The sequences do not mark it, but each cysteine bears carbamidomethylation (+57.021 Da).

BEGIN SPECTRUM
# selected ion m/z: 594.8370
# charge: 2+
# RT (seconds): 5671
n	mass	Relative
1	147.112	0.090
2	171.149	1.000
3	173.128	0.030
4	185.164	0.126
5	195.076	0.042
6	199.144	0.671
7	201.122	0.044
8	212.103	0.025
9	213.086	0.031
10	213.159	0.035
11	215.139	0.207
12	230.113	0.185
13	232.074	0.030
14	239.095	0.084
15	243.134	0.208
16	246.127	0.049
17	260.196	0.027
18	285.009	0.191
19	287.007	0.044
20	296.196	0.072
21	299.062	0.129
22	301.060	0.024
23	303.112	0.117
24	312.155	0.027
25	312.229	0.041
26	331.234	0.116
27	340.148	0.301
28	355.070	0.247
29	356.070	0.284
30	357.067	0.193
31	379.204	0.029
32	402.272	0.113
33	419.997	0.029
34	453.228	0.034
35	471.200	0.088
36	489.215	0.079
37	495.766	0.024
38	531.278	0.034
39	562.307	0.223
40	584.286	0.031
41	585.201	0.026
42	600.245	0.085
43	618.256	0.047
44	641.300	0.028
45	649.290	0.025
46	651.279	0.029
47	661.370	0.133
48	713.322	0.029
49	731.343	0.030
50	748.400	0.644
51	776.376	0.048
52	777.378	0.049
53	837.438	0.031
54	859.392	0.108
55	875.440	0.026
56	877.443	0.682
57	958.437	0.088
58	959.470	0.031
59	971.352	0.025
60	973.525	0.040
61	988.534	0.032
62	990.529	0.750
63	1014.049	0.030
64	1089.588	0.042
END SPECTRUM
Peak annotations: 147.112 y1, 171.149 a2, 185.164 VI-CO internal, 199.144 b2, 213.159 VI internal, 215.139 IE-CO internal, 232.074 CA internal, 243.134 IE internal, 260.196 y2, 303.112 CAA internal, 312.229 b3, 331.234 y3, 402.272 y4, 495.766 y9++, 562.307 y5, 661.370 y6, 748.400 y7, 877.443 y8, 990.529 y9, 1089.588 y10
Ranking:
1. VVIESVCAALK	0.99
Elemental formula: C52H93N13O16S | Theoretical neutral mass: 1187.6584 Da | Share of listed intensity explained: 63% | Protein's organism: Bdellovibrio bacteriovorus | Measured neutral mass: 1187.659 Da | Residues the ladder does not order: none

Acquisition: The enzyme used for digestion was trypsin. Ions fragmented via HCD.